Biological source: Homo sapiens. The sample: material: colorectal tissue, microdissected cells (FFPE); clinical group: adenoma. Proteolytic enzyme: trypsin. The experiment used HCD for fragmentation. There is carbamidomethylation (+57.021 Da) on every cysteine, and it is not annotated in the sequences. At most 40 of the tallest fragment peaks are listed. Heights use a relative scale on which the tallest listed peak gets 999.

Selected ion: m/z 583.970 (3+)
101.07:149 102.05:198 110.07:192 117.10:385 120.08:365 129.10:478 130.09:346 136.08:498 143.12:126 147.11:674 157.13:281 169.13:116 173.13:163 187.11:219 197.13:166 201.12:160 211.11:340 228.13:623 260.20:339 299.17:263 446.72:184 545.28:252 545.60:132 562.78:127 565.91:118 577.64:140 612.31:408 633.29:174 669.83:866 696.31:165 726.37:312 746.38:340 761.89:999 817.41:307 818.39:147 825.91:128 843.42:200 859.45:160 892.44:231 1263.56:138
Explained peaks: 147.11 [y1+ +K], 260.20 [y2+ +I], 562.78 [y9++], 612.31 [y10++ +V], 669.83 [y11++ +N[Deamidated]], 726.37 [y12++ +I], 761.89 [y13++ +A], 825.91 [y14++ +Q], 228.13 [b2+ +VQ], 299.17 [b3+ +A], 129.10 [y1-H2O+], 130.09 [y1-NH3+], 817.41 [y14-NH3++], 211.11 [b2-NH3+], 187.11 [internal VS], 101.07 [Q immonium], 102.05 [E immonium], 120.08 [F immonium]
Best hit: VQAIN[Deamidated]VSSRFEEEIK (almost certain, 99%)
Explained intensity: 62%
Protein: EF-hand domain-containing protein D2 (EFHD2, Q96C19)
Protein positions: 198-212
Neutral mass: 1748.888 Da
Residues the ladder does not order: S7-E13